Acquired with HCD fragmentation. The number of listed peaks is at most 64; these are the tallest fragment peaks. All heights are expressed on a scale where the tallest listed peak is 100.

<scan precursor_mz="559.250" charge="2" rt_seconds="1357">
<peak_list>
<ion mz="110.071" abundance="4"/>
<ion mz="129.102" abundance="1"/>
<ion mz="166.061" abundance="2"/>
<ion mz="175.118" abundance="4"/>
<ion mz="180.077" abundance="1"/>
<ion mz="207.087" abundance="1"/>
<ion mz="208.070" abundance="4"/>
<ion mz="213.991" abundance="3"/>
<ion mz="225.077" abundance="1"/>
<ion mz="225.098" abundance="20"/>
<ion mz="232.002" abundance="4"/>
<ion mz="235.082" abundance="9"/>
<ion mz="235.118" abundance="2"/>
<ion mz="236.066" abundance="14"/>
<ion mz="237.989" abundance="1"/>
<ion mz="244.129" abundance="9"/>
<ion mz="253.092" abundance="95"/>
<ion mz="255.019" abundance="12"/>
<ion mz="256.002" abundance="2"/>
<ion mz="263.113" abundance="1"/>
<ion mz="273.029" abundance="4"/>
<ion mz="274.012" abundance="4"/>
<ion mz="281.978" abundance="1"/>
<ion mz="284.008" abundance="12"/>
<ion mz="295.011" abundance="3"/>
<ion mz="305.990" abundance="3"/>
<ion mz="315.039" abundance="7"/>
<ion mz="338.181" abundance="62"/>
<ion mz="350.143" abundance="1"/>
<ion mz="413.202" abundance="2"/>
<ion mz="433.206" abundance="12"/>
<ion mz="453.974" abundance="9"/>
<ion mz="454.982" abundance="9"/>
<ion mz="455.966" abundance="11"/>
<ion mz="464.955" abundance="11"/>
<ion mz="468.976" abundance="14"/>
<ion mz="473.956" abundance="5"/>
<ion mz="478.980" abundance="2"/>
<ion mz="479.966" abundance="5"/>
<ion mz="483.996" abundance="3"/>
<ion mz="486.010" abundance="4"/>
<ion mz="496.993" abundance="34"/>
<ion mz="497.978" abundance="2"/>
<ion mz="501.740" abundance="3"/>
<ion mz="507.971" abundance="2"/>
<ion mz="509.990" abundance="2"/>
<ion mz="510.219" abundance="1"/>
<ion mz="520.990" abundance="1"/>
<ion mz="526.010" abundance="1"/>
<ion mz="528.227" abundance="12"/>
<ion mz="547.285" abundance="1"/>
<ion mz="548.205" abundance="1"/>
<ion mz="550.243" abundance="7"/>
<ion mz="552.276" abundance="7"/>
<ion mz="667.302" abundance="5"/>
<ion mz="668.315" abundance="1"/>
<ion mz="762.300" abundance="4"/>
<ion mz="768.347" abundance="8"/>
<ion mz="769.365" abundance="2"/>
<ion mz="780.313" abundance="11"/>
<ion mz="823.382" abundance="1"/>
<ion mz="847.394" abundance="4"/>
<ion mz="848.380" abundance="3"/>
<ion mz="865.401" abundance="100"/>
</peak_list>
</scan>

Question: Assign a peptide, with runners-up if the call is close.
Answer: DHPTDVDYR - secure, 99%

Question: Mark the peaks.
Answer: 175.118 y1 | 338.181 y2 | 552.276 y4 | 667.302 y5 | 768.347 y6 | 865.401 y7 | 433.206 y7++ | 253.092 b2 | 350.143 b3 | 780.313 b7 | 847.394 y7-H2O | 848.380 y7-NH3 | 235.082 b2-H2O | 548.205 b5-H2O | 762.300 b7-H2O | 225.098 a2 | 550.243 p-H2O++ | 235.118 internal-HP | 413.202 internal-PTDV | 528.227 internal-PTDVD | 110.071 imm(H)

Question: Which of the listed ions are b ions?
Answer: b2, b3 and b7.

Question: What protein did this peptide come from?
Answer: Pescadillo homolog (PES1, O00541), residues 210 to 218.

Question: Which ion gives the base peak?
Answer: m/z 865.401 is identified as y7, representing the last 7 residues (PTDVDYR), charge 1+.